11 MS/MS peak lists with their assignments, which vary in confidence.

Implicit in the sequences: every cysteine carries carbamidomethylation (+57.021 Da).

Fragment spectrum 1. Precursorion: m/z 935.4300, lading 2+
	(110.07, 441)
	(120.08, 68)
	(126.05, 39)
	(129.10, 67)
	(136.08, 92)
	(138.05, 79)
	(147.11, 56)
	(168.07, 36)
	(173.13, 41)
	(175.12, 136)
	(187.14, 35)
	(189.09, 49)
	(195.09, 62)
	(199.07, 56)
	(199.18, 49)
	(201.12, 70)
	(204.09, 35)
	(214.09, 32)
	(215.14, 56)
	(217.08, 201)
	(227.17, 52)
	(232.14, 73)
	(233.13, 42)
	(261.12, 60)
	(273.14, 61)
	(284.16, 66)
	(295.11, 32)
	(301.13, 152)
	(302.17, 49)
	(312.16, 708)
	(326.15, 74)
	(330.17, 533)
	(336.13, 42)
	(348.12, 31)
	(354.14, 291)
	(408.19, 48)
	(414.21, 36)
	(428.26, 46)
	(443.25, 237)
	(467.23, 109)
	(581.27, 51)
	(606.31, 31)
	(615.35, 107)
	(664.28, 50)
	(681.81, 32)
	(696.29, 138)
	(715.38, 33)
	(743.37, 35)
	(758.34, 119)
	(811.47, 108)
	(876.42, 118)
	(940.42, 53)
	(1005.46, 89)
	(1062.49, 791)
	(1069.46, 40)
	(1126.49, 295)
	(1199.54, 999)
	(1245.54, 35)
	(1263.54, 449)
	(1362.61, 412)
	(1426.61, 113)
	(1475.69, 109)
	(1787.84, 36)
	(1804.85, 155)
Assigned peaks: {"175.12": "y1+ +R", "1199.54": "y10+", "1362.61": "y11+ +Y", "681.81": "y11++", "1475.69": "y12+ +L", "1069.46": "b9+", "1126.49": "b10+ +G", "1426.61": "b12+ +NW", "110.07": "immonium H", "136.08": "immonium Y"}
Candidate peptides:
- YETLYEAQAGNWMHR with an M+1 precursor (0.80)

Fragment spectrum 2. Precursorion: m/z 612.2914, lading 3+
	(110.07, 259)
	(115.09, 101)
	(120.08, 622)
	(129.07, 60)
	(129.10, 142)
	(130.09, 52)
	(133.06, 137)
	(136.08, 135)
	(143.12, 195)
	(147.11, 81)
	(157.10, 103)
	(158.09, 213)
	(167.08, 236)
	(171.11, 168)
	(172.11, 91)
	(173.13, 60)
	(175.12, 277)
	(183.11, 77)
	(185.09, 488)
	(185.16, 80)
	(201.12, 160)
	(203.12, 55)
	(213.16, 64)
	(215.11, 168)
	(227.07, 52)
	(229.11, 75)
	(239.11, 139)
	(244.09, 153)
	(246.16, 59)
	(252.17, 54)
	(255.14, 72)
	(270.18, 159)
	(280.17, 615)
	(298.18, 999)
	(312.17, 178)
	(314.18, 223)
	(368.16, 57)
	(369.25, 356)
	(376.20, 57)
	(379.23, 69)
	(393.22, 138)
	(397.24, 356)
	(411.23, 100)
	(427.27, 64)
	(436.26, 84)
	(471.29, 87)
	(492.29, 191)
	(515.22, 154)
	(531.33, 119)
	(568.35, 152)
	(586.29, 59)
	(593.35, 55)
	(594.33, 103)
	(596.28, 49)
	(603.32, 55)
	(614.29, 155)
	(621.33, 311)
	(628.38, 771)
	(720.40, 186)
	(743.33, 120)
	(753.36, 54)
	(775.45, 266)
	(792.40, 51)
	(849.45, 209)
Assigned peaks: {"175.12": "y1+ +R", "246.16": "y2+ +A", "393.22": "y3+ +F", "492.29": "y4+ +V", "621.33": "y5+ +E", "720.40": "y6+ +V", "849.45": "y7+ +E", "239.11": "b2+ +HT", "368.16": "b3+ +E", "515.22": "b4+ +F", "614.29": "b5+ +V", "743.33": "b6+ +E", "158.09": "y1-NH3+", "376.20": "y3-NH3+", "603.32": "y5-H2O+", "596.28": "b5-H2O+", "586.29": "a5+", "110.07": "immonium H", "120.08": "immonium F"}
Candidate peptides:
- HTEFVEN[+0.9840]QEVEVFAR (0.90)
- HTEFVENQ[+0.9840]EVEVFAR (0.05)
The doubt is over which residue is modified.
PTMs: deamidation on N7 | Residues whose order the peaks leave open: H1-T2, N7-Q8

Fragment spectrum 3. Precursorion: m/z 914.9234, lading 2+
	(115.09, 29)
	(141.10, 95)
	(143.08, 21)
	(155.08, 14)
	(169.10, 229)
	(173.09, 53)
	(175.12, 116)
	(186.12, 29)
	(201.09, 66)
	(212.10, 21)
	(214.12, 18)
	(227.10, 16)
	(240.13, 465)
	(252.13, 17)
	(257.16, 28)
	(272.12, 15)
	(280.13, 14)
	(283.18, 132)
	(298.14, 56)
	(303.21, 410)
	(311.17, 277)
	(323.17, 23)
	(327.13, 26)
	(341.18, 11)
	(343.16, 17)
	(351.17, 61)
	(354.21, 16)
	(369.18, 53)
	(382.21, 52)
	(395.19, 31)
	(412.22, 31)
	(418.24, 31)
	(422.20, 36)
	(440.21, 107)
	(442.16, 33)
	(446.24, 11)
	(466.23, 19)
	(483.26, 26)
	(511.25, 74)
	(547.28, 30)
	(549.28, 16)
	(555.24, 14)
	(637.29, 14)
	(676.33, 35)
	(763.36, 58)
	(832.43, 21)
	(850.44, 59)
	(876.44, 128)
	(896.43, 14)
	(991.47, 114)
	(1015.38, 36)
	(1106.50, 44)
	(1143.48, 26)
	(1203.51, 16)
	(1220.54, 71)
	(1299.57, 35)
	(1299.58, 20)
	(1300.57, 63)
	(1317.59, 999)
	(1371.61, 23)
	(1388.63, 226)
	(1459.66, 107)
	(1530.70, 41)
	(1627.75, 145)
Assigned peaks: {"175.12": "y1+ +R", "303.21": "y2+ +K", "418.24": "y3+ +D", "547.28": "y4+ +E", "676.33": "y5+ +E", "763.36": "y6+ +S", "876.44": "y7+ +L", "991.47": "y8+ +D", "1106.50": "y9+ +D", "1220.54": "y10+ +N", "1317.59": "y11+ +P", "1388.63": "y12+ +A", "1459.66": "y13+ +A", "1530.70": "y14+ +A", "1627.75": "y15+ +P", "201.09": "b2+ +AE", "298.14": "b3+ +P", "369.18": "b4+ +A", "440.21": "b5+ +A", "511.25": "b6+ +A", "1203.51": "y10-NH3+", "1299.58": "y11-H2O+", "1300.57": "y11-NH3+", "1371.61": "y12-NH3+", "280.13": "b3-H2O+", "351.17": "b4-H2O+", "422.20": "b5-H2O+", "173.09": "a2+", "341.18": "a4+", "412.22": "a5+", "483.26": "a6+", "115.09": "AA-CO internal", "141.10": "PA-CO internal", "143.08": "AA internal", "169.10": "PA internal", "212.10": "PN internal", "214.12": "AAA internal", "227.10": "EP internal", "240.13": "PAA internal", "311.17": "PAAA internal", "327.13": "PND internal", "442.16": "PNDD internal", "555.24": "PNDDL internal"}
Candidate peptides:
- AEPAAAPNDDLSEEDKR with an M+1 precursor (0.99)
PTMs: none | Residues whose order the peaks leave open: A1-E2

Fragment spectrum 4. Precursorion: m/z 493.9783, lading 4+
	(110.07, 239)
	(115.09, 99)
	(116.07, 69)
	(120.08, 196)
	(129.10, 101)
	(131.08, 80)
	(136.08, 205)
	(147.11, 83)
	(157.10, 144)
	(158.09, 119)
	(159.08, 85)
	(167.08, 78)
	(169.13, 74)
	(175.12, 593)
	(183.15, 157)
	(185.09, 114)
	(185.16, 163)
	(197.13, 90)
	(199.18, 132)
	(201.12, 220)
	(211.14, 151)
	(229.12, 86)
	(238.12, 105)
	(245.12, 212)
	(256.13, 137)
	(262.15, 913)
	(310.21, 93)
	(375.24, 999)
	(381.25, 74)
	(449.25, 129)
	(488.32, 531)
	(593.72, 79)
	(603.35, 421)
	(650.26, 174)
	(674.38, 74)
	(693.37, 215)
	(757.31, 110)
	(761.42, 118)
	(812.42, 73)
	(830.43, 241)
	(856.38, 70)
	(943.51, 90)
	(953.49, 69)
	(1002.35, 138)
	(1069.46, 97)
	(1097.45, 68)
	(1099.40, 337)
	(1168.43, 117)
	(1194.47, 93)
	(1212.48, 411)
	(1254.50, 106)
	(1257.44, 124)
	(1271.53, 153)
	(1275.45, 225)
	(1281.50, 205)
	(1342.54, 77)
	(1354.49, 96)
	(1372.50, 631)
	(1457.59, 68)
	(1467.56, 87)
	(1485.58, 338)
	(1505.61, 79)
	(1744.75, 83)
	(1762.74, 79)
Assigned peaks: {"175.12": "y1+ +R", "262.15": "y2+ +S", "375.24": "y3+ +I", "488.32": "y4+ +L", "603.35": "y5+ +D", "674.38": "y6+ +A", "761.42": "y7+ +S", "1505.61": "y14+", "1762.74": "y17+ +SAV", "211.14": "b2+ +LP", "1212.48": "b12+", "1485.58": "b15+ +SAD", "158.09": "y1-NH3+", "245.12": "y2-NH3+", "1744.75": "y17-H2O+", "1194.47": "b12-H2O+", "1281.50": "b13-H2O+", "1467.56": "b15-H2O+", "183.15": "a2+", "1457.59": "a15+", "131.08": "SA-CO internal", "157.10": "PS-CO internal", "159.08": "SA internal", "167.08": "PS-H2O internal", "185.09": "PS internal", "201.12": "IS internal", "229.12": "DL internal", "238.12": "PSA-H2O internal", "256.13": "PSA internal", "136.08": "immonium Y"}
Candidate peptides:
- LPSAVADNAGYDSADLISR, carrying a calcium ion in place of two protons (+37.947 Da) at an undetermined site (0.90)

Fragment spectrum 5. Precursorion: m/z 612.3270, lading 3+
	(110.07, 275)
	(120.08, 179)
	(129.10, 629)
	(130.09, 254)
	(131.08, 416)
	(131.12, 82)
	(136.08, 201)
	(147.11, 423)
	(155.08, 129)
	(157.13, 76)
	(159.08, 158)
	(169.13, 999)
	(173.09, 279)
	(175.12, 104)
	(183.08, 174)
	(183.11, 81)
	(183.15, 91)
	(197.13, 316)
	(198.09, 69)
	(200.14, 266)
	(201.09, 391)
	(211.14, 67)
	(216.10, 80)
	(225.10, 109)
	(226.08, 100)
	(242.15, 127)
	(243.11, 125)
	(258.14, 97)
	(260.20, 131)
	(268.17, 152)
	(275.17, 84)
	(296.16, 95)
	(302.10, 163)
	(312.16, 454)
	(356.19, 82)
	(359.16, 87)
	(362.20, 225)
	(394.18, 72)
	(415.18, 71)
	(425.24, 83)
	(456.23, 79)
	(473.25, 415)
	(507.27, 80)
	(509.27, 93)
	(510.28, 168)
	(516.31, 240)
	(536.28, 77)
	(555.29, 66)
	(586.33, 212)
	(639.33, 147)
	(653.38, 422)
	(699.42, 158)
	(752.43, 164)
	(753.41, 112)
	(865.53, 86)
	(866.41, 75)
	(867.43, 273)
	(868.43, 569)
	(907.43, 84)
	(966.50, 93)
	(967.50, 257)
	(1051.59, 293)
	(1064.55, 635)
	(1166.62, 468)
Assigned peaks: {"147.11": "y1+ +K", "260.20": "y2+ +I", "516.31": "y5+ +GQA", "653.38": "y6+ +H", "865.53": "y8+ +IV", "1051.59": "y10+ +GE", "1166.62": "y11+ +N[+0.9840]", "201.09": "b2+ +EA", "129.10": "y1-H2O+", "130.09": "y1-NH3+", "183.08": "b2-H2O+", "296.16": "b3-H2O+", "173.09": "a2+", "302.10": "N[+0.9840]GE internal", "356.19": "IQN internal", "394.18": "HGQA internal", "415.18": "LN[+0.9840]GE internal", "110.07": "immonium H"}
Candidate peptides:
- EAIQNLN[+0.9840]GEIVHGQAIK (0.98)
PTMs: deamidation on N7 | Residues whose order the peaks leave open: E1-A2, I3-L6, G8-E9, I10-V11, G13-A15

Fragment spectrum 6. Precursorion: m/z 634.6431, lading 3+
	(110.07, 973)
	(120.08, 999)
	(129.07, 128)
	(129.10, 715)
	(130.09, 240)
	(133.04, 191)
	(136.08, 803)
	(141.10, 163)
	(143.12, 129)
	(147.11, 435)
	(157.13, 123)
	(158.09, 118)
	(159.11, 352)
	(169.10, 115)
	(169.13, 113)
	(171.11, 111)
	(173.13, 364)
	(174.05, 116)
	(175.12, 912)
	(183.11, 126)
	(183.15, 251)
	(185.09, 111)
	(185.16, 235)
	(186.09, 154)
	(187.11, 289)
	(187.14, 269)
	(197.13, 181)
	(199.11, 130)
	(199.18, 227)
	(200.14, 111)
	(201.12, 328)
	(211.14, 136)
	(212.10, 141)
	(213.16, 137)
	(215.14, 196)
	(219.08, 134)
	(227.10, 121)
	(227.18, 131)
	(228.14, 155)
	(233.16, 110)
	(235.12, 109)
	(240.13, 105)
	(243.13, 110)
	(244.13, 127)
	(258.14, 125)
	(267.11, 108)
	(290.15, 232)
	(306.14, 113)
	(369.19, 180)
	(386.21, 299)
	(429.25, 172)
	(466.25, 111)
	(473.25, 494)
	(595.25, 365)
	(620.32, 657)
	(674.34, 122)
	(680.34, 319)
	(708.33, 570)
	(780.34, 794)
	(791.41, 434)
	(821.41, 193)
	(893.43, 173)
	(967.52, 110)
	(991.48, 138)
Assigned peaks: {"175.12": "y1+ +R", "386.21": "y3+ +PN", "473.25": "y4+ +S", "620.32": "y5+ +F", "780.34": "y6+ +C", "893.43": "y7+ +L", "595.25": "b5+", "708.33": "b6+ +I", "821.41": "b7+ +I", "158.09": "y1-NH3+", "369.19": "y3-NH3+", "991.48": "b9-H2O+", "201.12": "a2+", "185.09": "SP internal", "187.14": "IT-CO internal", "197.13": "IT-H2O internal", "199.18": "II-CO internal", "212.10": "PN internal", "215.14": "IT internal", "227.18": "II internal", "110.07": "immonium H", "120.08": "immonium F", "133.04": "immonium C(cam)"}
Candidate peptides:
- LDHNDIITSLCFSPNR (0.99)
PTMs: only the fixed ones | Residues whose order the peaks leave open: L1-D5, T8-S9, P14-N15

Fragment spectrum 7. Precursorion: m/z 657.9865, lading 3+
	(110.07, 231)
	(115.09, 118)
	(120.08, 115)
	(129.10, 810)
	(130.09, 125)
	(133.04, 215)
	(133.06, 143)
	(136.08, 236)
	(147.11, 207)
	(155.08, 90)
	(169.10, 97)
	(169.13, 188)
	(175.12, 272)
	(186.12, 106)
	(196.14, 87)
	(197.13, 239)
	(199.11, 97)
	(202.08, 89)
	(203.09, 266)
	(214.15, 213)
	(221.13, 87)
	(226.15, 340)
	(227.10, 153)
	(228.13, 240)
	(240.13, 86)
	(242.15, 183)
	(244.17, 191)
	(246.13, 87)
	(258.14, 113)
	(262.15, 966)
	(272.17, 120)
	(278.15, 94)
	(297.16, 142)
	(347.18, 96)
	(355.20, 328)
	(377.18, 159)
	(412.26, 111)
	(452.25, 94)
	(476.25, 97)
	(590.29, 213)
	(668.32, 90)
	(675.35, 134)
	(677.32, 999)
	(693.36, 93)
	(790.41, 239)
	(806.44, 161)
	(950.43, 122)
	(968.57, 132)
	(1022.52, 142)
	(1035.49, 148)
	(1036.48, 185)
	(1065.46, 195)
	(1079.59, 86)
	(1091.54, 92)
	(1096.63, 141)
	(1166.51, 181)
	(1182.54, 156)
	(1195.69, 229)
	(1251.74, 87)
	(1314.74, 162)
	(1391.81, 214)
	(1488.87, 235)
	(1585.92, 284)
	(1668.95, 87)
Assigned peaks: {"175.12": "y1+ +R", "262.15": "y2+ +S", "377.18": "y3+ +D", "476.25": "y4+ +V", "590.29": "y5+ +N", "677.32": "y6+ +S", "790.41": "y7+ +I", "950.43": "y8+ +C", "1065.46": "y9+ +D", "1166.51": "y10+ +T", "226.15": "b2+ +PK", "355.20": "b3+ +E", "452.25": "b4+ +P", "693.36": "b7+ +GPS", "347.18": "b7++", "806.44": "b8+ +I", "1022.52": "b10+ +TD", "1182.54": "b11+ +C", "169.10": "b3-H2O++", "675.35": "b7-H2O+", "155.08": "PG internal", "199.11": "EP-CO internal", "202.08": "SN internal", "227.10": "EP internal", "240.13": "KE-H2O internal", "258.14": "KE internal", "133.04": "immonium C(cam)"}
Candidate peptides:
- PKEPGPSITDCISNVDSR (0.99)
PTMs: only the fixed ones | Residues whose order the peaks leave open: P1-K2, G5-S7

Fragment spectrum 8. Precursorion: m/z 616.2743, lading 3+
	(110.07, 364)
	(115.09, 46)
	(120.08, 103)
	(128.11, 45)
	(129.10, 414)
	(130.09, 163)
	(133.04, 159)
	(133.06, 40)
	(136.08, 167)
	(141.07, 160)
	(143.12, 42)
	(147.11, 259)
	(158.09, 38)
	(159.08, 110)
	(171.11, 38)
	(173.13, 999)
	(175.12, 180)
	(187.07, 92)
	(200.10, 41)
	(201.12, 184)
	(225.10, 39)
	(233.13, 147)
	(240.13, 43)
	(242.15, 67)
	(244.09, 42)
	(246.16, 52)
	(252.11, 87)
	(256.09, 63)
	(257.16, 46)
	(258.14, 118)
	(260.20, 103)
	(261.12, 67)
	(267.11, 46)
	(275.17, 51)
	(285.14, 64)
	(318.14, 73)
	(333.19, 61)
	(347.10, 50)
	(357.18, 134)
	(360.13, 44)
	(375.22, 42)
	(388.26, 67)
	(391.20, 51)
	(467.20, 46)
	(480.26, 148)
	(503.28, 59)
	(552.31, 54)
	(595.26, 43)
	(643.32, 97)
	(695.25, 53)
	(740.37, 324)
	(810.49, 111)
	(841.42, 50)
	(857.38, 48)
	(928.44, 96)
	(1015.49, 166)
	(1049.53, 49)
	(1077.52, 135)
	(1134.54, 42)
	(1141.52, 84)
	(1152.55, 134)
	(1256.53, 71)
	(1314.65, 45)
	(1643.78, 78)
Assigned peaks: {"175.12": "y1+ +R", "333.19": "y3+ +TG", "480.26": "y4+ +F", "643.32": "y5+ +Y", "740.37": "y6+ +P", "841.42": "y7+ +T", "1015.49": "y9+ +SS", "1152.55": "y10+ +H", "187.07": "b2+ +AD", "347.10": "b3+ +C", "158.09": "y1-NH3+", "1134.54": "y10-H2O+", "159.08": "a2+", "360.13": "CAQ internal", "110.07": "immonium H", "120.08": "immonium F", "133.04": "immonium C(cam)", "136.08": "immonium Y"}
Candidate peptides:
- ADCAQFHSSTPYFTGR with an M+2 precursor (0.99)
PTMs: only the fixed ones | Residues whose order the peaks leave open: A1-D2, A4-F6, T14-G15

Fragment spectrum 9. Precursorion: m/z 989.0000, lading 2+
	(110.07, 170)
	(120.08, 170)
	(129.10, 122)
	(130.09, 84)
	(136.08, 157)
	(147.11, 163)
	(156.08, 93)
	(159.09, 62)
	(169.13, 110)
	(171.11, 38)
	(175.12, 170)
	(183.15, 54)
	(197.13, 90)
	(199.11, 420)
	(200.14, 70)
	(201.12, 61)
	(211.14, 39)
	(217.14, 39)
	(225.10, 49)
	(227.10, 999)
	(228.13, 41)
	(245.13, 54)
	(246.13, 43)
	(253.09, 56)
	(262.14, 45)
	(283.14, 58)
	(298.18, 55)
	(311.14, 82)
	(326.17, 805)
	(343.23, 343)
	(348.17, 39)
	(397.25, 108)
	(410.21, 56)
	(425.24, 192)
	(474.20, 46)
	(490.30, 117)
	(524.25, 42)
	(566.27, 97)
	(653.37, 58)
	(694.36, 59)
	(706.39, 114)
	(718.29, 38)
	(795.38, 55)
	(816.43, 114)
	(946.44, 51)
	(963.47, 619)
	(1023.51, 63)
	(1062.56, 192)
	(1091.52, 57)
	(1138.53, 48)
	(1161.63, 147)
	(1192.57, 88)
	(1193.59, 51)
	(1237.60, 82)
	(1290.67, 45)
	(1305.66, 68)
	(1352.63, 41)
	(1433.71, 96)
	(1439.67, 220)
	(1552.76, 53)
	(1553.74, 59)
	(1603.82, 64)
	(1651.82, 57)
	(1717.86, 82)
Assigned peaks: {"175.12": "y1+ +R", "706.39": "y6+", "1023.51": "y9+ +TTD", "1237.60": "y11+ +VD", "1352.63": "y12+ +D", "1439.67": "y13+ +S", "1552.76": "y14+ +L", "1651.82": "y15+ +V", "227.10": "b2+ +PE", "326.17": "b3+ +V", "425.24": "b4+ +V", "199.11": "a2+", "298.18": "a3+", "397.25": "a4+", "201.12": "LS internal", "120.08": "immonium F"}
Candidate peptides:
- PEVVLSDVDTTDFLAAER (0.90)
PTMs: none | Residues whose order the peaks leave open: P1-E2, V8-D9, T10-D12, F13-E17

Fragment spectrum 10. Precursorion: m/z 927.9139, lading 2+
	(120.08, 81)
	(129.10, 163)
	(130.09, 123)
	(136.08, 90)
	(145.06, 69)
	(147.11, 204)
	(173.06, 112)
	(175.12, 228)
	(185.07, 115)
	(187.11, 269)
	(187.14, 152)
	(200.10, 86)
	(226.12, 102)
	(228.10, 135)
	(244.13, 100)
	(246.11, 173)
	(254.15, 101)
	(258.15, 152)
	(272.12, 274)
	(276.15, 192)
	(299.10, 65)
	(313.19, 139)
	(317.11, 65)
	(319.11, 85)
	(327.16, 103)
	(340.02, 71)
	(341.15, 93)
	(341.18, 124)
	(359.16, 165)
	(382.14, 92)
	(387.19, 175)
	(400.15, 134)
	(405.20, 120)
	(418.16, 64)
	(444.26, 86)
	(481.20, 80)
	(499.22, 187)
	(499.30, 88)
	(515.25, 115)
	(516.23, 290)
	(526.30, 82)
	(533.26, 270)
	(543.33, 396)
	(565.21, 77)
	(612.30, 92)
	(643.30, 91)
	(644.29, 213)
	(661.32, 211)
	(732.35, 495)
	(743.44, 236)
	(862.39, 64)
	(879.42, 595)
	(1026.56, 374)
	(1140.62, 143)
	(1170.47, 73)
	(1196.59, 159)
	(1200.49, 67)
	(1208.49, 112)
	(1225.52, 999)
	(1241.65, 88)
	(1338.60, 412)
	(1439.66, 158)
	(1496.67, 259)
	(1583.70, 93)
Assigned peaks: {"147.11": "y1+ +K", "276.15": "y2+ +E", "405.20": "y3+ +E", "879.42": "y7+", "1338.60": "y11+", "226.12": "b2+ +QP", "327.16": "b3+ +T", "515.25": "b5+ +TS", "644.29": "b6+ +E", "129.10": "y1-H2O+", "130.09": "y1-NH3+", "258.15": "y2-H2O+", "387.19": "y3-H2O+", "862.39": "y7-NH3+", "516.23": "PTTSE internal"}
Candidate peptides:
- QPTTSESQDQMSKEEK with an M+2 precursor (0.98)
PTMs: none | Residues whose order the peaks leave open: Q1-P2, T4-S5, S7-D9, Q10-K13

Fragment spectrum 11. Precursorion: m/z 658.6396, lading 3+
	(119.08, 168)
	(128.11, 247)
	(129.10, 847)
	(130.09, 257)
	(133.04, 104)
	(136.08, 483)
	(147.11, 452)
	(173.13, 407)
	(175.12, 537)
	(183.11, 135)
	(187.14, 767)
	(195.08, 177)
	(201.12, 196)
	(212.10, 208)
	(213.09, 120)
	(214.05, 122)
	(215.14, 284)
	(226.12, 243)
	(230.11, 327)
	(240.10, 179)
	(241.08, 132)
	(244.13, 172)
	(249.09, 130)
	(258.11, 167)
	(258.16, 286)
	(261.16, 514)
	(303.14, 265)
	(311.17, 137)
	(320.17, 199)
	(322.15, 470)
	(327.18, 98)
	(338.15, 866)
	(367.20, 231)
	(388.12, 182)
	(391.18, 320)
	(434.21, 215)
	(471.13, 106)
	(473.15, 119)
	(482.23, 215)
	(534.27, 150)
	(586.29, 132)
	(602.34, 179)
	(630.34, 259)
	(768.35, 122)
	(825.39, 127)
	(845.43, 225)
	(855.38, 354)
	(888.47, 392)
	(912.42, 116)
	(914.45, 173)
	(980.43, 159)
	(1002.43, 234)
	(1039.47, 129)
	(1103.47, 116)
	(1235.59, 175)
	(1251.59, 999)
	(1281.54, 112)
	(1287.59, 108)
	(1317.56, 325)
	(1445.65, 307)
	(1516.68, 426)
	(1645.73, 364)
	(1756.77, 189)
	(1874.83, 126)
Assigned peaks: {"147.11": "y1+ +K", "261.16": "y2+ +N", "1002.43": "y8+", "1287.59": "y10+ +ER", "1445.65": "y12+ +GT", "1516.68": "y13+ +A", "1645.73": "y14+ +E", "1874.83": "y16+ +TQ", "201.12": "b2+ +VT", "586.29": "b6+", "129.10": "y1-H2O+", "130.09": "y1-NH3+", "244.13": "y2-NH3+", "1756.77": "y15-NH3+", "183.11": "b2-H2O+", "311.17": "b3-H2O+", "173.13": "a2+", "212.10": "AGT-H2O internal", "230.11": "AGT internal", "240.10": "EAG-H2O internal", "258.11": "EAG internal", "133.04": "immonium C(cam)", "136.08": "immonium Y"}
Candidate peptides:
- VTQEAGTERPYTGCYNK (0.99)
PTMs: only the fixed ones | Residues whose order the peaks leave open: E8-R9, P10-Y15

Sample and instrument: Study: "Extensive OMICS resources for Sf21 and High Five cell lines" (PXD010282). The study's record names Spodoptera frugiperda and Trichoplusia ni. The peptides come from proteins digested with trypsin. Multiply charged fragments may be listed at their singly charged m/z, since the data were charge-deconvoluted.